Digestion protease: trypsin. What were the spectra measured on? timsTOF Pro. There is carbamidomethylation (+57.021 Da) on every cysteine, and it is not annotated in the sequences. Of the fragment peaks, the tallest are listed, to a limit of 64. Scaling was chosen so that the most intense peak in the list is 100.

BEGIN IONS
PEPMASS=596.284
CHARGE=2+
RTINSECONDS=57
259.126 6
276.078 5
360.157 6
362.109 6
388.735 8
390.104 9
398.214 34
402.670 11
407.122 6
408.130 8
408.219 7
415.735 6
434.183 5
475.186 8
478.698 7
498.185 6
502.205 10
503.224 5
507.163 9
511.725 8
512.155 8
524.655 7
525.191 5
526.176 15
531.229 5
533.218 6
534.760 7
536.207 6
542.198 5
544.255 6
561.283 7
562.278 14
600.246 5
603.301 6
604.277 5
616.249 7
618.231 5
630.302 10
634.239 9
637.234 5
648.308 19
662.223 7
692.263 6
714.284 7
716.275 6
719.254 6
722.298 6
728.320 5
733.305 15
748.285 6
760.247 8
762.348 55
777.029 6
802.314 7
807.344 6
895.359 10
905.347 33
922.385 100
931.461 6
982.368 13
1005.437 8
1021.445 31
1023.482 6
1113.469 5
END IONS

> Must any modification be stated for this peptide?
Nope.

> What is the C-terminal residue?
The residue is lysine (K).

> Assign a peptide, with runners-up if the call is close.
* AVVCNSYHGGK (0.99)

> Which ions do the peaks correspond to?
398.214 (y4), 561.283 (y5), 648.308 (y6), 762.348 (y7), 922.385 (y8), 1021.445 (y9), 544.255 (b5), 630.302 (y6-18), 905.347 (y8-17), 502.205 (internal NSYH)

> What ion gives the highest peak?
Peak m/z 922.385 -> y8: the last 8 residues (CNSYHGGK), charge 1+.

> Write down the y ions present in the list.
y4, y5, y6, y7, y8 and y9.

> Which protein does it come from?
Galectin (GSONMT00046485001, A0A060YW48, Oncorhynchus mykiss), residues 79 to 89 (shared; other genes: 5).